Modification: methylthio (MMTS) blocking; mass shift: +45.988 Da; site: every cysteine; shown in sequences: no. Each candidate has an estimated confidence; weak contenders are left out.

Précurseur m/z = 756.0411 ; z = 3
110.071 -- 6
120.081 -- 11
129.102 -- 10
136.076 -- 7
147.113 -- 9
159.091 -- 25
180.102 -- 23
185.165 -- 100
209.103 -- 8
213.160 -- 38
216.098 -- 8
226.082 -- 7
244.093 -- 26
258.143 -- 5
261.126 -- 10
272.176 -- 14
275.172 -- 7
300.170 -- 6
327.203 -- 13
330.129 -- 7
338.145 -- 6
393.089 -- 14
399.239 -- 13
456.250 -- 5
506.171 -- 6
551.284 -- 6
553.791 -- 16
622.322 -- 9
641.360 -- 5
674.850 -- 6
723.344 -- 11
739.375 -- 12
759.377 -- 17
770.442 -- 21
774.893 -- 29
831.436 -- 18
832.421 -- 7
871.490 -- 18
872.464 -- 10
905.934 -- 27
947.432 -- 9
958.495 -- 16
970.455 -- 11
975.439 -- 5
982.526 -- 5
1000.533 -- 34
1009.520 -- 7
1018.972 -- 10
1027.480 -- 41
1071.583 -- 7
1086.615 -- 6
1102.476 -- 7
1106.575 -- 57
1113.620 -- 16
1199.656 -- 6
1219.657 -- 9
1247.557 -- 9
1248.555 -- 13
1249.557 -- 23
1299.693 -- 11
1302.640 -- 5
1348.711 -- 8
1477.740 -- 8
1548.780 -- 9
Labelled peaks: 147.113 is y1 +K, 275.172 is y2 +Q, 551.284 is y4 +FE, 622.322 is y5 +A, 759.377 is y6 +H, 872.464 is y7 +I, 1009.520 is y8 +H, 1106.575 is y9 +P, 553.791 is y9^2, 1219.657 is y10 +L, 1348.711 is y11 +E, 674.850 is y11^2, 1477.740 is y12 +E, 739.375 is y12^2, 1548.780 is y13 +A, 774.893 is y13^2, 831.436 is y14^2 +L, 905.934 is y15^2 +C, 970.455 is y16^2 +E, 1027.480 is y17^2 +N, 213.160 is b2 +LV, 327.203 is b3 +N, 456.250 is b4 +E, 129.102 is y1-H2O, 258.143 is y2-NH3, 1018.972 is y17-NH3^2, 185.165 is a2, 209.103 is int HA, 216.098 is int NE-CO, 226.082 is int NE-H2O, 244.093 is int NE, 330.129 is int AEE, 393.089 is int NEC, 506.171 is int NECL, 110.071 is H immonium, 120.081 is F immonium
Leading candidate: LVNECLAEELPHIHAFEQK
Confidence in the match: 99%
Elemental formula: C100H156N26O30S2
Intensity explained: 63%
Observed mass: 2265.101 Da
Order taken from the database: L1-V2, F16-E17

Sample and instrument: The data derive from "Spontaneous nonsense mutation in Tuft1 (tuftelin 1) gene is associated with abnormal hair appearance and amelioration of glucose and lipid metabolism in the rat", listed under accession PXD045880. In terms of species, the sample is from Rattus norvegicus. Recorded for this sample: strain: BXH6 recombinant inbred; material: liver; genotype: wild type. The digesting enzyme was trypsin. Spectra were recorded on Orbitrap Exploris 480 using HCD fragmentation.